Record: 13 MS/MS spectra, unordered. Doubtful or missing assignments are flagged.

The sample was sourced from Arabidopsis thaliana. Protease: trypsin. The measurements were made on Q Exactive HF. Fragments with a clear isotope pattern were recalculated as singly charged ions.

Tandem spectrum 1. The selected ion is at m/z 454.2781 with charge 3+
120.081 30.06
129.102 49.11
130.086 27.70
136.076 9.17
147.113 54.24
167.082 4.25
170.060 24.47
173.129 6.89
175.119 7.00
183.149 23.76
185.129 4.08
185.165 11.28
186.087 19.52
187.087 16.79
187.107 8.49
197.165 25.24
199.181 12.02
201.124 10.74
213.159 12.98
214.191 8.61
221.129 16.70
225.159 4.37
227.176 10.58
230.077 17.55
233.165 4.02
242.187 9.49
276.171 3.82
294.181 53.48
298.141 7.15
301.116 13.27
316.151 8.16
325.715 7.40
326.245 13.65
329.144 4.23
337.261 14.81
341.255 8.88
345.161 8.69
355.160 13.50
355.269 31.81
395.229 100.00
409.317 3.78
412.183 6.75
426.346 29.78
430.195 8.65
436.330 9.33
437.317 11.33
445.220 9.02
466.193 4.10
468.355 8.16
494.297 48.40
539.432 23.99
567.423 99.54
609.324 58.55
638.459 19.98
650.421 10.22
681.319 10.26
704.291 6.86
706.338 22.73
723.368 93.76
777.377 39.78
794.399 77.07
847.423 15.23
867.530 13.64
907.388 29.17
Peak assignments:
120.081: imm(F)
129.102: y1-H2O
130.086: y1-NH3
147.113: y1
173.129: int VT-CO
185.165: int IV-CO
186.087: int AN
199.181: int LL-CO
201.124: int VT
213.159: int IV
214.191: a2
225.159: b2-NH3
227.176: int LL
230.077: int ND
242.187: b2
276.171: y2-H2O
294.181: y2
298.141: int DVT-H2O
301.116: int AND
316.151: int DVT
326.245: int LIV
329.144: int NDV
337.261: b3-H2O
355.269: b3
395.229: y3
430.195: int NDVT
468.355: b4
494.297: y4
539.432: a5
567.423: b5
609.324: y5
638.459: b6
706.338: y6-NH3
723.368: y6
777.377: y7-NH3
794.399: y7
867.530: b8
Top candidate: KLLIVANDVTFK
P(correct): 75%
Lower-ranked matches: KLLVIANDVTFK (25%)
The evidence is split between these peptides.

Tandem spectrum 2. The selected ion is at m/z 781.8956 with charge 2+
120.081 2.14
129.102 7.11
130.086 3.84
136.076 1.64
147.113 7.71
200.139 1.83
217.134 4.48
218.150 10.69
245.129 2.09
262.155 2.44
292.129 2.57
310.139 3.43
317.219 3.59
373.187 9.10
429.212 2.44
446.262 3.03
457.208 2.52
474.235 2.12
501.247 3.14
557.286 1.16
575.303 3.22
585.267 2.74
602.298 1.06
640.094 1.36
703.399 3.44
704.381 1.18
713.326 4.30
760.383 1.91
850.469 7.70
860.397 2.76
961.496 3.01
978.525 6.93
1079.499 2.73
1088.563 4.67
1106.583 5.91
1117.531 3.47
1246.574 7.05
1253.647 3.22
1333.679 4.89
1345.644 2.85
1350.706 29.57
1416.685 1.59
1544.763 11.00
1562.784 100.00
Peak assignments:
120.081: imm(F)
129.102: y1-H2O
130.086: y1-NH3
147.113: y1
200.139: y2-H2O
217.134: int PF-CO
218.150: y2
245.129: int PF
292.129: b3-H2O
310.139: b3
317.219: y3
373.187: int PFQ
429.212: a4
446.262: y4
457.208: b4
474.235: int TPFQ
501.247: int PFQQ
575.303: y5
585.267: b5
703.399: y6
713.326: b6
850.469: y7
860.397: b7
961.496: y8-NH3
978.525: y8
1106.583: y9
1117.531: b9
1246.574: b10
1253.647: y10
1333.679: y11-NH3
1345.644: b11
1350.706: y11
1416.685: b12
1562.784: p
Top candidate: [Gln->pyro-Glu]-QTPFQQFKEEVAK
P(correct): 99%
Error: -0.6 ppm
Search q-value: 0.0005

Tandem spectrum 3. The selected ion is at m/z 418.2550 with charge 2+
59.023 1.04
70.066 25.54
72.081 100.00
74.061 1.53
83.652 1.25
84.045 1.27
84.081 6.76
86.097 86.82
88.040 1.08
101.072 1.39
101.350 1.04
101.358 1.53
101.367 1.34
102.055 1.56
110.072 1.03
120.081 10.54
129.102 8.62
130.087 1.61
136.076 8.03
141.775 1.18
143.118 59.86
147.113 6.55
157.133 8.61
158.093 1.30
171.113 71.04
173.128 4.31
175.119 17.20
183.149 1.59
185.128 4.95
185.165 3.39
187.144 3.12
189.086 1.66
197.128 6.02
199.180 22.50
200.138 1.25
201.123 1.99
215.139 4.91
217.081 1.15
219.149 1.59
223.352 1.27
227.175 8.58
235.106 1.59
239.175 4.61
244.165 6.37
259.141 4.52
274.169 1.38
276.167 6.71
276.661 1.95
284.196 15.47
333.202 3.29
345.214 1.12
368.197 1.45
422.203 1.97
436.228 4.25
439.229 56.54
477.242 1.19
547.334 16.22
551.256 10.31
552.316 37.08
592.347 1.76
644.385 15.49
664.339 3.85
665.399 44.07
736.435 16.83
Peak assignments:
72.081: imm(V)
74.061: imm(T)
86.097: imm(L/I)
136.076: imm(Y)
143.118: a2
157.133: int AL-CO
158.093: y1-NH3
171.113: b2
175.119: y1
185.128: int AL
199.180: int LI-CO
227.175: int LI
259.141: y2-NH3
276.167: y2
276.661: y4^2+
284.196: b3
333.202: y5^2+
422.203: y3-NH3
439.229: y3
552.316: y4
665.399: y5
736.435: y6
Top candidate: VALIYTR
P(correct): 99%
Error: -1.1 ppm
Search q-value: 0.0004

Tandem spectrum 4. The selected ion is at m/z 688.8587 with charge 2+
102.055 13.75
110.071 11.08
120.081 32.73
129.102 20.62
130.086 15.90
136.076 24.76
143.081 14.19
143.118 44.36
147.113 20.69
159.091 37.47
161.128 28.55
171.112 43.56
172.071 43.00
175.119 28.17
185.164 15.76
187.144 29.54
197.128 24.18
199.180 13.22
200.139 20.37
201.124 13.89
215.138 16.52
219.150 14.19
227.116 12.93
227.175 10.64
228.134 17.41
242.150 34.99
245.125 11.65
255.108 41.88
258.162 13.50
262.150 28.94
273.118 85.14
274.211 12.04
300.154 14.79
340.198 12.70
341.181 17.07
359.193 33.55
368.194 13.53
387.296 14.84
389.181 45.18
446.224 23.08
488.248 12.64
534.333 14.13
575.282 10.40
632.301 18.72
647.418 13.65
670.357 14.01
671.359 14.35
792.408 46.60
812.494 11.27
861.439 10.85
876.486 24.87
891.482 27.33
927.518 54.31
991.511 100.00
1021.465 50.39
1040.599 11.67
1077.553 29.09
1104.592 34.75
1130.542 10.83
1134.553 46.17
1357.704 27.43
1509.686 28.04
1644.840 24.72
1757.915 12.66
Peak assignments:
102.055: imm(E)
129.102: y1-H2O
130.086: y1-NH3
143.118: a2
147.113: y1
159.091: imm(W)
171.112: b2
300.154: b3
792.408: y7
891.482: y8
1077.553: y9
Top candidate: GLEWVNTTESLK
P(correct): 90%
Error: +3.3 ppm
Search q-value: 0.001

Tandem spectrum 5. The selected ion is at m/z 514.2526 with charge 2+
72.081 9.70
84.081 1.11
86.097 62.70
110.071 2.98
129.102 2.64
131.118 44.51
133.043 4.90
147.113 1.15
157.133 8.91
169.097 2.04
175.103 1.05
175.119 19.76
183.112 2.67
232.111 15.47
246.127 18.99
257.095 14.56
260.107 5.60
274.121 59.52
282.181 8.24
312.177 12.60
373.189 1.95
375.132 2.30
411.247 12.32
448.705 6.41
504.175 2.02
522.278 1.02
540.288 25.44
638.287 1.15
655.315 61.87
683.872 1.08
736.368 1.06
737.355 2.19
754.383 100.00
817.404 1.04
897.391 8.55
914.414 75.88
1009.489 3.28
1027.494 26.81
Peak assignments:
72.081: imm(V)
86.097: imm(L/I)
110.071: imm(H)
133.043: imm(C(cam))
175.119: y1
232.111: int C[Carbamidomethyl]V-CO
246.127: a2
260.107: int C[Carbamidomethyl]V
274.121: b2
312.177: y2
373.189: b3
375.132: int C[Carbamidomethyl]VD
411.247: y3
448.705: y7-H2O^2+
504.175: int C[Carbamidomethyl]VDE
522.278: y4-H2O
540.288: y4
638.287: y5-NH3
655.315: y5
736.368: y6-H2O
737.355: y6-NH3
754.383: y6
897.391: y7-NH3
914.414: y7
1027.494: p
Top candidate: LC[Carbamidomethyl]VDEVHR
P(correct): 99%
Error: -1.0 ppm
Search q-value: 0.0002

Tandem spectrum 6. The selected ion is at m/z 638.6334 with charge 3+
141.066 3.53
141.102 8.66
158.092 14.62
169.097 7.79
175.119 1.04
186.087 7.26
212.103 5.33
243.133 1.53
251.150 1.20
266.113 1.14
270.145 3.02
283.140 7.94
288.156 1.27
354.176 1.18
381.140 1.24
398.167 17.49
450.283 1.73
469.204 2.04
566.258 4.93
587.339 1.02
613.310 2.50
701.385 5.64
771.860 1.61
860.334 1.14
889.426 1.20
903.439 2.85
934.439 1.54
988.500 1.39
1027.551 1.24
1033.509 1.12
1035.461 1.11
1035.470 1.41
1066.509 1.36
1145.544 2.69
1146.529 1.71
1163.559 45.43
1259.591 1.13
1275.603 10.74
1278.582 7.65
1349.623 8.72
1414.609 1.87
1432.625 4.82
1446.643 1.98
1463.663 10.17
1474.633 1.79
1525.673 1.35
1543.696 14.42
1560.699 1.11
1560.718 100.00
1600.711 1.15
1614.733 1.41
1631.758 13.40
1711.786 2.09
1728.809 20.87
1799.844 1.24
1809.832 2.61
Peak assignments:
141.102: int AP-CO
158.092: a2
169.097: int AP
186.087: b2
212.103: int PN
266.113: b3-NH3
283.140: b3
354.176: b4
398.167: int PNAD
450.283: y3
566.258: int PAPNAD
587.339: y4
701.385: y5
771.860: y13-H2O^2+
903.439: y7
1066.509: y8
1145.544: y9-H2O
1146.529: y9-NH3
1163.559: y9
1278.582: y10
1349.623: y11
1446.643: y12-NH3
1463.663: y12
1543.696: y13-NH3
1560.718: y13
1614.733: y14-NH3
1631.758: y14
1711.786: y15-NH3
1728.809: y15
1799.844: y16
Top candidate: NAPAPNADPYSDNHFRK
P(correct): 99%
Error: -1.7 ppm
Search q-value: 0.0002
Protein: Phragmoplastin DRP1C (DRP1C, Q8LF21)

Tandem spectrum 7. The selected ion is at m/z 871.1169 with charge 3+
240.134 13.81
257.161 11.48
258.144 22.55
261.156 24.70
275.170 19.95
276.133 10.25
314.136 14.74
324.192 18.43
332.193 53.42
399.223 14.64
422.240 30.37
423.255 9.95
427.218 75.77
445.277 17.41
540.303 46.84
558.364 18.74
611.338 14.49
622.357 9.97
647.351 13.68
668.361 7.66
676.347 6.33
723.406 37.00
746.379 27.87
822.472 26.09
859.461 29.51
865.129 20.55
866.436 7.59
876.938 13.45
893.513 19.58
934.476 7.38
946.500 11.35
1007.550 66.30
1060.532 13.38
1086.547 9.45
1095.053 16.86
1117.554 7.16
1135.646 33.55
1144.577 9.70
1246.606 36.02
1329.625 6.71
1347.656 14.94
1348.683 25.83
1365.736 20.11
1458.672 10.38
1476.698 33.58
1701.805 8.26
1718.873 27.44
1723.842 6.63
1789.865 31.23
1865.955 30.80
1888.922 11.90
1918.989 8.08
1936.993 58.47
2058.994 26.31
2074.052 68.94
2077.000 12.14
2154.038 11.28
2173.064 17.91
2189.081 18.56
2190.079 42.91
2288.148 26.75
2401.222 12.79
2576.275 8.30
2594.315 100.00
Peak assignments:
257.161: y2-H2O
258.144: y2-NH3
275.170: y2
276.133: int FQ
324.192: b3
422.240: y3
423.255: b4
622.357: y5
723.406: y6
746.379: b7
822.472: y7
859.461: b8
876.938: y16^2+
893.513: y8
946.500: b9
1007.550: y9
1060.532: b10
1086.547: b21-H2O^2+
1095.053: y20^2+
1117.554: b11
1135.646: y10
1144.577: y21^2+
1246.606: b12
1329.625: b13-H2O
1347.656: b13
1365.736: y12
1458.672: b14-H2O
1476.698: b14
1701.805: b16-NH3
1789.865: b17
1865.955: y17
1888.922: b18
1918.989: y18-H2O
1936.993: y18
2058.994: b20-H2O
2074.052: y19
2077.000: b20
2173.064: b21-NH3
2189.081: y20
2190.079: b21
2288.148: y21
2401.222: y22
Top candidate: [Gln->pyro-Glu]-QVIVDHALSNGETEKNAVTSIFQK
P(correct): 99%
Error: -0.0 ppm
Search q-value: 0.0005

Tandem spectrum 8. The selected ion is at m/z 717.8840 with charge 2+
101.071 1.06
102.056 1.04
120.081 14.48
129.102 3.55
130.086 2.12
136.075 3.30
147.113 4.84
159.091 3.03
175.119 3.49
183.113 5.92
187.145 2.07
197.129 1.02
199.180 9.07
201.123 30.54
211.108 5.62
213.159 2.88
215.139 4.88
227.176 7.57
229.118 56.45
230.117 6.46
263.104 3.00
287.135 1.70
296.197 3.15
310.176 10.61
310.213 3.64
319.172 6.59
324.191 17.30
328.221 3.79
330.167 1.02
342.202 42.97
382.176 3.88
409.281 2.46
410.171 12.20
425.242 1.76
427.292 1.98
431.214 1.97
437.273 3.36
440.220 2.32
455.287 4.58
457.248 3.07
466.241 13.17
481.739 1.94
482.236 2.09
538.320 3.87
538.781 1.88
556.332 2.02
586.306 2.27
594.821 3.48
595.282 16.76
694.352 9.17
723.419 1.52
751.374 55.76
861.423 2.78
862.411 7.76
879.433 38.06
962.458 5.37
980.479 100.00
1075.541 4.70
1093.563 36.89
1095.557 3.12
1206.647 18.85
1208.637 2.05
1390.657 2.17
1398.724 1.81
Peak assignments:
101.071: imm(Q)
102.056: a1
120.081: imm(F)
175.119: y1
187.145: int LT-CO
197.129: int LT-H2O
199.180: int LL-CO
201.123: a2
211.108: b2-H2O
213.159: int VL
215.139: int LT
227.176: int LL
229.118: b2
287.135: int TQG
310.213: int LLT-H2O
319.172: y3
324.191: b3-H2O
328.221: int LLT
342.202: b3
427.292: a4
431.214: y8-H2O^2+
437.273: b4-H2O
440.220: y8^2+
455.287: b4
466.241: y4
481.739: y9-H2O^2+
482.236: y9-H2O^2+ iso1
538.320: b5-H2O
556.332: b5
594.821: y11-H2O^2+
595.282: y5
694.352: y6
751.374: y7
861.423: y8-H2O
862.411: y8-NH3
879.433: y8
980.479: y9
1093.563: y10
1206.647: y11
Top candidate: EVLLTQGVEFGSR
P(correct): 99%
Error: +1.4 ppm
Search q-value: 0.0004
Protein: Trans-cinnamate 4-monooxygenase (CYP73A5, P92994)

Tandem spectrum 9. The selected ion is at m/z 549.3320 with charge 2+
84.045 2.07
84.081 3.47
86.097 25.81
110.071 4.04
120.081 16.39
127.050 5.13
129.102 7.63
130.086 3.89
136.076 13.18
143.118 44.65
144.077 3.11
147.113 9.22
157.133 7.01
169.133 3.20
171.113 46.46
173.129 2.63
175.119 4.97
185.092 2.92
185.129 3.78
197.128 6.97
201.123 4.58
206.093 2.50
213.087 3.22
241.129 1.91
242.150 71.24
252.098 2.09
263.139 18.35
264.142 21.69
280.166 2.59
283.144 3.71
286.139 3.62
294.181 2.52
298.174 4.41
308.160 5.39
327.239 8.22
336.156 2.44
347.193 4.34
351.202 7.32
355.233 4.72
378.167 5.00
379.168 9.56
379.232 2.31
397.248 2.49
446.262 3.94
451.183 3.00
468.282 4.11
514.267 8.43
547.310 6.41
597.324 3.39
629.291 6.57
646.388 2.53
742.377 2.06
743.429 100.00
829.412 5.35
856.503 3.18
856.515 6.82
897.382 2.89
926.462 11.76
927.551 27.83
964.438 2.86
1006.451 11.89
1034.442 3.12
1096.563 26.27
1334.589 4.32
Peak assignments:
84.045: imm(E-H2O)
84.081: imm(K-NH3)
86.097: imm(L/I)
129.102: y1-H2O
130.086: y1-NH3
143.118: a2
147.113: y1
157.133: int AL-CO
169.133: int PV-CO
171.113: b2
173.129: int VT-CO
185.129: int AL
197.128: int PV
201.123: int VT
242.150: b3
280.166: int PVT-H2O
298.174: int PVT
327.239: a4
347.193: y3
355.233: b4
446.262: y4
468.282: int PVTVA
547.310: y5
597.324: int PVTVAE
743.429: y7
856.515: y8
927.551: y9
Top candidate: AVALPVTVAEK
P(correct): 99%
Error: +0.2 ppm
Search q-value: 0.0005

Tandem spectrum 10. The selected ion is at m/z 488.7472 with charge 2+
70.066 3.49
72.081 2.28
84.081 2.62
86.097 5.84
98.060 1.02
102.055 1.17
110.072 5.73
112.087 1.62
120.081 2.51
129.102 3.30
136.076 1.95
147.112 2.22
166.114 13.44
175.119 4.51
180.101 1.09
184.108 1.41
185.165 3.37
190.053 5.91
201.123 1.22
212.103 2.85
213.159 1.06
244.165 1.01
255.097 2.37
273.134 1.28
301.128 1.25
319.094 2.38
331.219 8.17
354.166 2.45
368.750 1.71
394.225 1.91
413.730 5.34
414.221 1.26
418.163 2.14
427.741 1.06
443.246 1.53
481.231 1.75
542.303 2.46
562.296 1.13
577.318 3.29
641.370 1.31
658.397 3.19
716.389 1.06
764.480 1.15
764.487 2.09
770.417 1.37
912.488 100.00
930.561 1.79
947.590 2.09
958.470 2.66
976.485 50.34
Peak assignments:
72.081: imm(V)
86.097: imm(L/I)
102.055: imm(E)
112.087: imm(R-NH3)
175.119: y1
190.053: b1
255.097: b2-CH4SO
319.094: b2
331.219: y2
354.166: b3-CH4SO
394.225: y6^2+
418.163: b3
542.303: y4-NH3
641.370: y5-NH3
658.397: y5
770.417: y6-NH3
976.485: p
Top candidate: [Acetyl]-M[Oxidation]EVLDRR
P(correct): 90%
Error: -0.9 ppm
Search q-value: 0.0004

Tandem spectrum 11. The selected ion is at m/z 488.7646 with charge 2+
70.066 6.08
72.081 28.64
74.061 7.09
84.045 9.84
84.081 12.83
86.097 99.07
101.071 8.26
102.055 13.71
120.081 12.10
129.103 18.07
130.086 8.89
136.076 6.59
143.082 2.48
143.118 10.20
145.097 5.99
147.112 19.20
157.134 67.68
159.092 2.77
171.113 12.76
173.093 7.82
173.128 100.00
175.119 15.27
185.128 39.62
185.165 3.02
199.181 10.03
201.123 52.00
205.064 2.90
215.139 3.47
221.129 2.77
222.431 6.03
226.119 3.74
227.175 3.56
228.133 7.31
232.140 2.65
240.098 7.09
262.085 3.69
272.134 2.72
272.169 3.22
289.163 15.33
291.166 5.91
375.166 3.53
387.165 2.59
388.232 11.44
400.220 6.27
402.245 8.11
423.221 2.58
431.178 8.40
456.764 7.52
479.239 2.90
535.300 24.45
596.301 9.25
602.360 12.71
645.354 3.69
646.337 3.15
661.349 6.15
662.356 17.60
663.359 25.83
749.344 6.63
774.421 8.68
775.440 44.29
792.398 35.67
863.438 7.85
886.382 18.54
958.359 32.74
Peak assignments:
72.081: imm(V)
84.045: imm(E-H2O)
86.097: imm(L/I)
101.071: imm(Q)
102.055: imm(E)
120.081: imm(F)
157.134: a2
175.119: y1
185.128: b2
272.134: y2-NH3
289.163: y2
388.232: y3
535.300: y4
646.337: y5-NH3
663.359: y5
792.398: y6
Top candidate: ALEQFVNR
P(correct): 99%
Error: +0.9 ppm
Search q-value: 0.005

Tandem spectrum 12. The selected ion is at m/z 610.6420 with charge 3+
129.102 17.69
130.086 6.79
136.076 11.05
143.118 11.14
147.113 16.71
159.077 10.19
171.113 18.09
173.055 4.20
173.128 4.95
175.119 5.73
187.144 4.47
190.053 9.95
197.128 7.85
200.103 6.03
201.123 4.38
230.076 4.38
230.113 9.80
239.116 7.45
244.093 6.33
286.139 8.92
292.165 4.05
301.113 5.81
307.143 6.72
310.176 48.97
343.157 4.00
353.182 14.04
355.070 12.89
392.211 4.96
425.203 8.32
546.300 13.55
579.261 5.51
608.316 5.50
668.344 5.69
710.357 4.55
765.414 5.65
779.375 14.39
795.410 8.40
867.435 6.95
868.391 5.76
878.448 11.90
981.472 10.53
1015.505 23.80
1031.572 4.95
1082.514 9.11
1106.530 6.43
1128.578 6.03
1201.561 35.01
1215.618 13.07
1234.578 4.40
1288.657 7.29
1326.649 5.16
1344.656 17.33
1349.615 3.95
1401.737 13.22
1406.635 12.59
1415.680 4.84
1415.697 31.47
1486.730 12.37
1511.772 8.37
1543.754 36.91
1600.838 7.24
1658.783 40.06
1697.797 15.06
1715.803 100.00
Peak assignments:
129.102: y1-H2O
130.086: y1-NH3
136.076: imm(Y)
147.113: y1
159.077: b2
230.113: b3
710.357: b8-H2O
765.414: y14^2+
1288.657: y12
1401.737: y13
1511.772: y14-H2O
1600.838: y15
Top candidate: TGAAQIEGGIHGLVSYEK
P(correct): 85%
Lower-ranked matches: TGAAQIEGGIHGLVSEYK (5%)
These differ by one swap of neighbours.
Error: -15.2 ppm
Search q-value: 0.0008

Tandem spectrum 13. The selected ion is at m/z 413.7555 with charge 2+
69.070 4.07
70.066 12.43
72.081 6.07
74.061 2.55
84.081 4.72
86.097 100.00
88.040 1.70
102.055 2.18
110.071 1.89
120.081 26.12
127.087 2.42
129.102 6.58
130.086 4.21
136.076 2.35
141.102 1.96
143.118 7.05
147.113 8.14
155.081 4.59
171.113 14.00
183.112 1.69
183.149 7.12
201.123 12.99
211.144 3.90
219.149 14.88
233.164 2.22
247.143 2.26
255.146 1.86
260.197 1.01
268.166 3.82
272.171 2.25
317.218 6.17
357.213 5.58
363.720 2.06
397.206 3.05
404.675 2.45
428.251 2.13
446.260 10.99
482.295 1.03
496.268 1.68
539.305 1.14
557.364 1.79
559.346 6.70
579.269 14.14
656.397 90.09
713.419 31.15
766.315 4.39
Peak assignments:
70.066: imm(P)
84.081: imm(K-NH3)
86.097: imm(L/I)
102.055: imm(E)
127.087: int GP-CO
129.102: y1-H2O
130.086: y1-NH3
143.118: a2
147.113: y1
155.081: int GP
171.113: b2
183.149: int PI-CO
211.144: int PI
260.197: y2
268.166: b3
317.218: y3
357.213: y7^2+
397.206: int GPIE
428.251: y4-H2O
446.260: y4
559.346: y5
656.397: y6
713.419: y7
Top candidate: IGPIEGLK
P(correct): 99%
Error: +0.5 ppm
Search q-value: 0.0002